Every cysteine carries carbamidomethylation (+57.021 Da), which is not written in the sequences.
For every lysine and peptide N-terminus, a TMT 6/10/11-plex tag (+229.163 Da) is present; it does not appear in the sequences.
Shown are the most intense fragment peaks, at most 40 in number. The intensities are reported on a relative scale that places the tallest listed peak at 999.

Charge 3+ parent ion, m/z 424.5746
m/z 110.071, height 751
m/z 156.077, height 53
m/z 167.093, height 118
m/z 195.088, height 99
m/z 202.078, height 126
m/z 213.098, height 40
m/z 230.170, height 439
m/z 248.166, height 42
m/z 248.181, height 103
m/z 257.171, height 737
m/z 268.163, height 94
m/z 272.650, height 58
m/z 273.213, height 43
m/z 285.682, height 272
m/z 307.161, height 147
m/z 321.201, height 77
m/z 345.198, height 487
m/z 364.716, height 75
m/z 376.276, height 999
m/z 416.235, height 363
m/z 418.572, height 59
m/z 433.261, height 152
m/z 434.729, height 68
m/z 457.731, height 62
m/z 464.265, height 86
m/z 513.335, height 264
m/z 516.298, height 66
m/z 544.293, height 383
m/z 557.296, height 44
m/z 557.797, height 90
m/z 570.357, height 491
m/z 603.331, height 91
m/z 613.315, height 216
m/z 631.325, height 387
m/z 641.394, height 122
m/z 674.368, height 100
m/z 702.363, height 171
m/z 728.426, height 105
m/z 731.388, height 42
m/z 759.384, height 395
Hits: {"N[Deamidated]AQSAGHK": "99%"}
PTMs: deamidation on N1
Chemical formula: C48[13C]8H92N14[15N]2O17
Precursor mass error: -1.2 ppm
Intensity explained: 87%
Measured neutral mass: 1270.702 Da
Stretches of unproven order: none
Peaks accounted for: {"376.28": "y(1)+", "110.07": "imm H", "257.17": "y(2)++", "570.36": "y(3)+", "345.20": "b(1)+", "230.17": "cleaved tag", "759.38": "b(6)+", "631.33": "b(4)+", "544.29": "b(3)+", "416.24": "b(2)+", "285.68": "y(3)++", "513.34": "y(2)+", "613.32": "b(4)-H2O+", "702.36": "b(5)+", "641.39": "y(4)+", "167.09": "internal GH-CO", "728.43": "y(5)+", "674.37": "a(5)+", "195.09": "internal GH", "603.33": "a(4)+", "464.27": "y(7)++", "321.20": "y(4)++", "364.72": "y(5)++", "516.30": "a(3)+", "418.57": "p-H2O+++", "731.39": "a(6)+"}

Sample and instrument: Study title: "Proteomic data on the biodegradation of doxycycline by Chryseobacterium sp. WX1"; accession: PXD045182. The sample was taken from Chryseobacterium sp. P567. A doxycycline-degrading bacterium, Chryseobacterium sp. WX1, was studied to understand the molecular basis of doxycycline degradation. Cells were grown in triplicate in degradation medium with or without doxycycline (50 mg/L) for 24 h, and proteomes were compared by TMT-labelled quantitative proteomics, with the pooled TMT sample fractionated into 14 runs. Recorded for this sample: strain: WX1; material: cells; time: 24 h; medium: doxycycline degradation medium. Protease: trypsin. Data were collected with HCD fragmentation on Orbitrap Exploris 480.